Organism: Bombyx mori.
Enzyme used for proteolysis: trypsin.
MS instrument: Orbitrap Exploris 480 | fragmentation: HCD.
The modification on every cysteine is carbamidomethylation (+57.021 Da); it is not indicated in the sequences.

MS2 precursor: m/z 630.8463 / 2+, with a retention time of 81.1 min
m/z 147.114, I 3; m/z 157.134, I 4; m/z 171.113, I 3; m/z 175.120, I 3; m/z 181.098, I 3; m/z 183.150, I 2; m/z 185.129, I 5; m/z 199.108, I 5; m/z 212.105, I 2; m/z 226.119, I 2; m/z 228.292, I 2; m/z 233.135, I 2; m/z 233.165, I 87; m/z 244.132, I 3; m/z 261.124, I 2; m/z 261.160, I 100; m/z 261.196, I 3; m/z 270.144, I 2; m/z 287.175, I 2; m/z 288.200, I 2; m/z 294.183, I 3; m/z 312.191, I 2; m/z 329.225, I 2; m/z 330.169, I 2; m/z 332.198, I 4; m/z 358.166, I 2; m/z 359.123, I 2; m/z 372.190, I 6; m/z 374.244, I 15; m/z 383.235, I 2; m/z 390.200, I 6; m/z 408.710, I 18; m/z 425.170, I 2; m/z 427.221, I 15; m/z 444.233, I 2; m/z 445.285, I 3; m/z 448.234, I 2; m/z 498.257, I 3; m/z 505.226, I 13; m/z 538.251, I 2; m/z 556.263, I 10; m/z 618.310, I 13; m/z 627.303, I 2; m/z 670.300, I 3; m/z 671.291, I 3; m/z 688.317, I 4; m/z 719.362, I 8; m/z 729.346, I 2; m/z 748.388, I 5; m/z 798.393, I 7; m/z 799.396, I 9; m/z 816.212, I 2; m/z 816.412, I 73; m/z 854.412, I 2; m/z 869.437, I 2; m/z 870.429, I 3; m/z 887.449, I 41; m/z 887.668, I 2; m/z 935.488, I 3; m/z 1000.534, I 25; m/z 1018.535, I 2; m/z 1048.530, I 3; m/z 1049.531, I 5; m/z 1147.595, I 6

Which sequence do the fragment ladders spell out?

The precursor is at m/z 630.8463, its charge is 2+, and its neutral mass is 1259.678 Da.

y series, C-terminal residue first, counted from water plus a proton (19.018):
y1 147.114: +128.096 = K
y3 390.200: +243.086 = a gap that may be D + Q, or E + N, or G + W (this step gives no order)
y4 505.226: +115.026 = D
y5 618.310: +113.084 = L/I
y6 719.362: +101.052 = T
y7 816.412: +97.050 = P
y8 887.449: +71.037 = A
y10 1147.595: +260.146 = a gap that may be F + L/I (this step gives no order)
The gap from the last y ion to the whole peptide (MH+) is 113.09, which corresponds to L/I

From a start of one proton (1.007), the b ions read from the N-terminal end:
b2 261.160: +260.153 = a gap that may be F + L/I (this step gives no order)
b3 374.244: +113.084 = L/I
b4 445.285: +71.041 = A
b ion 1000.534: +555.249 = a gap, not read here
From the end of the b ladder to the whole peptide (MH+, less water): 242.14 = a gap that may be E + L/I, or K + N (this step gives no order)

Between the cleavages of b 261.160 and y 1147.595, by the precursor mass: 147.06 = F
Between the cleavages of b 1000.534 and y 390.200, by the precursor mass: 129.04 = E
Between the cleavages of b 1000.534 and y 147.114, by the precursor mass: 114.04 = N

Match = IFIAPTLDENK, mass (calc.) = 1259.676 Da. Caveat: nothing in these steps tells L from I.

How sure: 0.99
Assigned peaks:
147.11  y1
157.13  internal IA-CO
171.11  internal PT-CO
181.10  internal PT-H2O
185.13  internal IA
199.11  internal PT
233.17  a2
244.13  y2-NH3
261.16  b2
270.14  internal APT
294.18  internal PTL-H2O
312.19  internal PTL
330.17  internal TLD
332.20  internal FIA
359.12  internal DEN
372.19  y3-H2O
374.24  b3
390.20  y3
408.71  y7++
427.22  internal PTLD
444.23  y8++
445.29  b4
505.23  y4
556.26  internal PTLDE
618.31  y5
719.36  y6
798.39  y7-H2O
816.41  y7
869.44  y8-H2O
870.43  y8-NH3
887.45  y8
1000.53  b9
1147.60  y10